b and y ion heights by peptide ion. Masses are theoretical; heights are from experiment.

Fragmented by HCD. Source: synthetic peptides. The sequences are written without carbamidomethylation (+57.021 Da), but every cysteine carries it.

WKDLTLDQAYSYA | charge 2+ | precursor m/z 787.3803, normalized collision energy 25
(253.118,100)[y2] (1321.642,50)[b11] (1234.610,44)[b10] (1071.547,40)[b9] (340.150,38)[y3]
(757.424,25)[b6] (661.325,17)[b11^2+] (872.451,17)[b7] (644.340,16)[b5] (503.214,15)[y4]
(543.293,14)[b4] (1000.510,14)[b8] (742.856,13)[b12^2+] (536.277,9)[b9^2+] (702.309,9)[y6]
(315.182,8)[b2] (430.208,8)[b3] (617.809,7)[b10^2+] (574.251,6)[y5] (817.336,6)[y7]
(500.759,4)[b8^2+] (1031.468,4)[y9] (930.420,4)[y8]

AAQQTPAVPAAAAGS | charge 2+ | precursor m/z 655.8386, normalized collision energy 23
(544.273,100)[y7] (767.405,58)[b8] (500.246,38)[b5] (811.431,24)[y10] (399.199,7)[b4]
(1077.569,7)[b12] (271.140,6)[b3] (234.108,6)[y3] (305.146,5)[y4] (1006.532,5)[b11]
(668.336,4)[b7] (643.341,4)[y8] (163.071,4)[y2] (935.495,3)[b10] (912.479,3)[y11]
(376.183,3)[y5] (143.081,2)[b2] (1148.606,1)[b13] (106.050,1)[y1] (1040.537,1)[y12]
(447.220,1)[y6] (597.299,1)[b6] (864.457,1)[b9] (714.378,1)[y9]

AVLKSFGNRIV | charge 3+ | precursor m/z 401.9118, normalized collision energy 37
(792.436,100)[y7] (558.336,27)[y5] (705.404,26)[y6] (171.113,22)[b2] (920.531,10)[y8]
(460.769,9)[y8^2+] (501.314,7)[y4] (387.271,6)[y3] (118.086,6)[y1] (284.197,2)[b3]
(231.170,2)[y2] (1033.615,1)[y9] (499.324,1)[b5] (517.311,1)[y9^2+] (353.206,1)[y6^2+]

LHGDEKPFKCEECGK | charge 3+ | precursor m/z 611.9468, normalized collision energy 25
(792.345,100)[y13^2+] (251.150,44)[b2] (706.321,9)[y11^2+] (641.800,8)[y10^2+] (860.875,7)[y14^2+]
(577.752,6)[y9^2+] (782.281,6)[y6] (147.113,4)[y1] (552.241,3)[b5] (1154.497,3)[y9]
(364.165,3)[y3] (763.834,3)[y12^2+] (526.780,3)[b9^2+] (423.199,3)[b4] (493.208,3)[y4]
(910.376,2)[y7] (204.134,2)[y2] (735.838,2)[b12^2+] (455.691,2)[y7^2+] (844.364,2)[b14^2+]
(815.853,2)[b13^2+]

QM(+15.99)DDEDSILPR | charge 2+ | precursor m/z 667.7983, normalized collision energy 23
(272.172,100)[y2] (385.256,69)[y3] (1059.495,32)[y9] (700.399,30)[y6] (585.372,27)[y5]
(829.441,16)[y7] (276.101,10)[b2] (498.340,10)[y4] (944.468,9)[y8] (175.119,5)[y1]
(1063.425,5)[b9] (950.341,4)[b8] (1206.531,3)[y10] (750.225,3)[b6] (391.128,1)[b3]
(530.251,1)[y9^2+]

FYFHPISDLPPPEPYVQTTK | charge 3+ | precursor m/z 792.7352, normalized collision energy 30
(1120.546,100)[b9] (580.303,95)[y10^2+] (628.830,92)[y11^2+] (1159.599,86)[y10] (1062.547,70)[y9]
(1007.462,52)[b8] (836.451,50)[y7] (595.266,21)[b4] (531.777,9)[y9^2+] (1256.652,9)[y11]
(965.494,7)[y8] (477.267,6)[y4] (609.303,6)[b10^2+] (1217.599,6)[b10] (504.235,5)[b8^2+]
(576.335,5)[y5] (418.729,5)[y7^2+] (805.403,5)[b6] (349.208,5)[y3] (248.160,4)[y2]
(147.113,2)[y1] (657.830,2)[b11^2+] (311.139,2)[b2] (560.777,2)[b9^2+] (692.319,2)[b5]
(892.435,2)[b7]

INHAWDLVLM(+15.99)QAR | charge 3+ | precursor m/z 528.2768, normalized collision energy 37
(634.334,100)[y5] (737.337,90)[b6] (521.250,78)[y4] (175.119,53)[y1] (850.421,49)[b7]
(374.215,43)[y3] (365.193,42)[b3] (436.230,37)[b4] (733.403,17)[y6] (369.172,16)[b6^2+]
(317.671,15)[y5^2+] (246.156,15)[y2] (261.129,14)[y4^2+] (949.489,13)[b8] (622.310,8)[b5]